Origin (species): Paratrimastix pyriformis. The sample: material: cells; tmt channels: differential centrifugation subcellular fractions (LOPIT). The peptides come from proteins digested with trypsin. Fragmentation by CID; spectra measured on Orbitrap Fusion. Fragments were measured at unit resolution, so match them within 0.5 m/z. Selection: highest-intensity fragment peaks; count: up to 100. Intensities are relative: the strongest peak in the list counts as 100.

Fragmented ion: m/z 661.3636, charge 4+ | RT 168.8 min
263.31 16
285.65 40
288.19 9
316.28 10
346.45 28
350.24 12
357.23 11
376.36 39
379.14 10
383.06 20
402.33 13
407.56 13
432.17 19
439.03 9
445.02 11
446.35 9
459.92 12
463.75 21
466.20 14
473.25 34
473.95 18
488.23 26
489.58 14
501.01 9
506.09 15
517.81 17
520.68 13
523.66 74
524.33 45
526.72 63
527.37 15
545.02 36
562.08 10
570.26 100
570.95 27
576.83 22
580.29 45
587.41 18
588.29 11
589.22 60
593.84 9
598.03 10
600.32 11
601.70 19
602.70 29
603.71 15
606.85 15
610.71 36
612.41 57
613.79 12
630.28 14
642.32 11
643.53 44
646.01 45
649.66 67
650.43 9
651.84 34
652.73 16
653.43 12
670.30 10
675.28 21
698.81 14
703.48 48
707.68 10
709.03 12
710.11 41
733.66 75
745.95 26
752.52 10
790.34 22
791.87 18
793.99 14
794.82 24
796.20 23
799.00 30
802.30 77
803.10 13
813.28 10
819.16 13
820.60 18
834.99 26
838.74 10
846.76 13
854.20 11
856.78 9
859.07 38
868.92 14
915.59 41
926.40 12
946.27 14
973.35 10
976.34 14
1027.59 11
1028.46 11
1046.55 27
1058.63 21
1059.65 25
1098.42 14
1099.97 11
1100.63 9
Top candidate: (+229.16)-TALDC(+57.02)GQAMLEAIILDQPPK(+229.16), probability 0.99
Modifications: a TMT 6/10/11-plex tag on the N-terminus, carbamidomethylation on C5 and a TMT 6/10/11-plex tag on K20 | Theoretical neutral mass: 2641.4225 Da | Bond coverage: 14 of 19 | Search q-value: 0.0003 | Species: Paratrimastix pyriformis | Precursor neutral mass: 2641.425 Da
What each peak is:
570.26	y3
802.30	b13^2+
733.66	y11^2+
612.41	y9^2+ or b4-H2O
646.01	b10^2+
915.59	b15^2+
710.11	b11^2+
285.65	y3^2+
376.36	y1
859.07	b14^2+
473.25	y2
799.00	y12^2+
1046.55	b8
745.95	b12^2+
790.34	b5
630.28	b4
402.33	b2
926.40	y6
813.28	y5